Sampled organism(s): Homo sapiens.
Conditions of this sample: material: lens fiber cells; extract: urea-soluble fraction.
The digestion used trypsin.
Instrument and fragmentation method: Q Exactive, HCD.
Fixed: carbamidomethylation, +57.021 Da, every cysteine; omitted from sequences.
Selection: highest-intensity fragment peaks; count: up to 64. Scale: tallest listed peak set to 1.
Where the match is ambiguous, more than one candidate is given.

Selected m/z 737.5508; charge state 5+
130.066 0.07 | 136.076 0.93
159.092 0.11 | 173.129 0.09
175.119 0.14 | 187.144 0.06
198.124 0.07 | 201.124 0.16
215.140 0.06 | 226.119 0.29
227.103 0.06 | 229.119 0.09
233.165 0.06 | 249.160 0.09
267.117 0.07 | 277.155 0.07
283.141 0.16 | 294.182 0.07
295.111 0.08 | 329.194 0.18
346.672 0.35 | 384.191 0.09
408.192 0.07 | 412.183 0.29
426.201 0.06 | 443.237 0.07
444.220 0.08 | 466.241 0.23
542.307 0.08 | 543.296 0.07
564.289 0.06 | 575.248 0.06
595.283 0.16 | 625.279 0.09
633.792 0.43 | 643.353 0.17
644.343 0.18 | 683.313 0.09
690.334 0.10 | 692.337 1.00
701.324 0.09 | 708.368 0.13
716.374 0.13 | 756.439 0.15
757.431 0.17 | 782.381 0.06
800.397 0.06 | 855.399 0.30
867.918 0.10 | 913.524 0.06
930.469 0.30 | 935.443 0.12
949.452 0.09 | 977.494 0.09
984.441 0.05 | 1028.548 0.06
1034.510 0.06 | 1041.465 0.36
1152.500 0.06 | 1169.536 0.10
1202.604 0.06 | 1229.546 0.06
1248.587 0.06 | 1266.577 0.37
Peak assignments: imm(Y) at 136.076 | imm(W) at 159.092 | y1 at 175.119 | int(PQ-CO) at 198.124 | a2 at 201.124 | int(PQ) at 226.119 | int(PE) at 227.103 | b2 at 229.119 | int(YI-CO) at 249.160 | int(YM-CO) at 267.117 | int(YI) at 277.155 | int(PQG) at 283.141 | int(YM) at 295.111 | y5++ at 346.672 | int(MYI) at 408.192 | int(PQGE) at 412.183 | b5-H2O at 426.201 | y3 at 466.241 | int(PQGEY) at 575.248 | y4 at 595.283 | y10-NH3++ at 625.279 | y10++ at 633.792 | b7-H2O at 683.313 | y11++ at 690.334 | y5 at 692.337 | b7 at 701.324 | b8-H2O at 782.381 | b8 at 800.397 | y6 at 855.399 | b16++ at 867.918 | b17++ at 949.452 | y7 at 984.441 | y8 at 1041.465 | y9-NH3 at 1152.500 | y10 at 1266.577
First choice: VEGGTWAVYERPNFAGYMYILPQGEYPEYQR, very strong
Molecular formula: C171H239N41O49S | Theoretical neutral mass: 3682.7191 Da | Mass error: -0.4 ppm | Matched intensity: 70% | Cleavages seen: 14 of 30 | Source protein: Gamma-crystallin S (CRYGS, P22914) | Residues: 42-72 | Precursor neutral mass: 3682.718 Da
Likely interfering peptide: YRIPADVDPLTITSSLSSDGVLTVNGPR (4+), giving y3 at 329.194 | y4 at 443.237 | y5 at 542.307 | y6 at 643.353 | b6 at 716.374 | y7 at 756.439 | b8 at 930.469